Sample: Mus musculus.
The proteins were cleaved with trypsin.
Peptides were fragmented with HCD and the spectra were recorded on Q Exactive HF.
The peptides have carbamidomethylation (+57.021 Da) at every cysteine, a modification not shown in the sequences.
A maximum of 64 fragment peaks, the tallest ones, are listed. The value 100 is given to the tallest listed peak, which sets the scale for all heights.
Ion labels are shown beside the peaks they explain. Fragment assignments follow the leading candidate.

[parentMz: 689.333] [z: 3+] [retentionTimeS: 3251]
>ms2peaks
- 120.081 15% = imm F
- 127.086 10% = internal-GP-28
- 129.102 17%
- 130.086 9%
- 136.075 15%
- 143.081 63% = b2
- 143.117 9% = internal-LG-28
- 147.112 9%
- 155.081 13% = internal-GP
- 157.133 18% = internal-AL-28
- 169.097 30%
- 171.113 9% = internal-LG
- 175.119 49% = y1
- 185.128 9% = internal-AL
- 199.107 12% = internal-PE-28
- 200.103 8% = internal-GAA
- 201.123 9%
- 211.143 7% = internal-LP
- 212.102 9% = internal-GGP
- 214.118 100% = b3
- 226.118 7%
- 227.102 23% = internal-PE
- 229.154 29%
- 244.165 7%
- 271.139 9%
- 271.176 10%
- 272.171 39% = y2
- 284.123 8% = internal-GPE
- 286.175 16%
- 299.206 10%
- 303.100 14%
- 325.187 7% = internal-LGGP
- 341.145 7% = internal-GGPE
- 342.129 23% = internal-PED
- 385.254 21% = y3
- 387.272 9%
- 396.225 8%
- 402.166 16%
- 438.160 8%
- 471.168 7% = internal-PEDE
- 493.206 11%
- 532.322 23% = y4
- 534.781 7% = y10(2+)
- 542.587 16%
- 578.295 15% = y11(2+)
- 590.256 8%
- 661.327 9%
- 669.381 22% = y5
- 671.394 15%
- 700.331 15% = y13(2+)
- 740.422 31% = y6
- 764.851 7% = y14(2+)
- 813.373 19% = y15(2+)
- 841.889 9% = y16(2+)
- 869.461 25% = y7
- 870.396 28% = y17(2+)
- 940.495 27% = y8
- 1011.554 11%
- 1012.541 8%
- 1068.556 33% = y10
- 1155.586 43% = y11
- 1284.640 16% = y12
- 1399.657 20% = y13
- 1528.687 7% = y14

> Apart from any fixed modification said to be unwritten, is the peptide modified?
No, none.

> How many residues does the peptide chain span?
It contains 21 residues.

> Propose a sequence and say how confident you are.
AAALGGPEDESGAAEAHFLPR (0.99)

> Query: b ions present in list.
b2 and b3.

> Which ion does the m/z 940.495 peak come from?
What appears at m/z 940.495 is y8, namely the last 8 residues (AEAHFLPR), charge 1+.